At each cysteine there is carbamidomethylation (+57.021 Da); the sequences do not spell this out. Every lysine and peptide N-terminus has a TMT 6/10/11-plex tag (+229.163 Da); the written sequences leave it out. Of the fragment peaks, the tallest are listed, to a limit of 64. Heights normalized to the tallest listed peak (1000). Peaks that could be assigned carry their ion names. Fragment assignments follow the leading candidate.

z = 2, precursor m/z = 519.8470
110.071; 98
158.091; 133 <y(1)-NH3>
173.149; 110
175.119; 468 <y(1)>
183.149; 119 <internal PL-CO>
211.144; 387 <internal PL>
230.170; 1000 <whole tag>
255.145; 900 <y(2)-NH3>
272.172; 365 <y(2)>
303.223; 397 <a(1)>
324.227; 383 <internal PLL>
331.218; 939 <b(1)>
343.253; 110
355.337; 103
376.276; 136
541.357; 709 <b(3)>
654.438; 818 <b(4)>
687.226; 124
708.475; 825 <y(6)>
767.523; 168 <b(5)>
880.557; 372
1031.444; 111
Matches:
- TPLLLPR (0.99)
Modifications: only the fixed ones | Monoisotopic mass: 1037.6800 Da | Mass error: -0.5 ppm | Cleavages seen: 5 of 6 | Protein: eIF-2-alpha kinase GCN2 (EIF2AK4, Q9P2K8) | Location: 1085-1091 | Organism: Homo sapiens | Precursor neutral mass: 1037.679 Da | Residues the ladder does not order: P2-L3

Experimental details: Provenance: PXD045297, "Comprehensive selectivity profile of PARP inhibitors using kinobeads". Organism(s): Homo sapiens. Sample details: material: lysate mix of HEK293, K-562, HepG2 cells and placenta; method: kinobeads pull-down, TMT labelled. Digested with trypsin.